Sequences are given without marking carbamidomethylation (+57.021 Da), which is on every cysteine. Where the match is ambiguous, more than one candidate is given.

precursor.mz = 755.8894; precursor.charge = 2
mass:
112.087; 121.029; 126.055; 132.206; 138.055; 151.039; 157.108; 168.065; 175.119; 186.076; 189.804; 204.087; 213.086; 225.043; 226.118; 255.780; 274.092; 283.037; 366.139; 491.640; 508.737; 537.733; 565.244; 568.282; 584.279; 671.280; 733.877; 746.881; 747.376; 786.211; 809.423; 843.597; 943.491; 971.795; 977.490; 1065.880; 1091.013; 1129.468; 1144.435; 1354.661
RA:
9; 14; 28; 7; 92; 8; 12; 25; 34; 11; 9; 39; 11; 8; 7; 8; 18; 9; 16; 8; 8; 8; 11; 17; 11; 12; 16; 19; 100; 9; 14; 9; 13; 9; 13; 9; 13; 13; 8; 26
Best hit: RGPAGELGATGPTGNR (0.90)
Calculated monoisotopic mass: 1509.7648 Da | Error: -0.4 ppm | Bond coverage: 4 of 15 | Protein: Collagen, type I, alpha 2 (COL1A2, A0A671TPX8) | Protein positions: 372-387 | Order taken from the database: G2-E6, L7-A9, T10-N15
Peak identities: 175.119 -> y1+ | 943.491 -> y10+ | 1354.661 -> y15+ | 568.282 -> b6+ | 809.423 -> b9+ | 157.108 -> y1-H2O+ | 584.279 -> y6-NH3+ | 746.881 -> parent-H2O++ | 747.376 -> parent-NH3++ | 226.118 -> int. GPA | 112.087 -> imm. R-NH3

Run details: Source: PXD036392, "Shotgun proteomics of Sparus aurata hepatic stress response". In terms of species, the sample is from Sparus aurata. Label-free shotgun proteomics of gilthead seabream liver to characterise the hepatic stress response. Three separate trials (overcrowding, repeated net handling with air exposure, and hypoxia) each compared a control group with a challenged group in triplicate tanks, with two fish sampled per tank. Conditions of this sample: material: liver; trial: overcrowding; time: 54 days. The protein sample was treated with trypsin for digestion. Mass spectrometer: Q Exactive.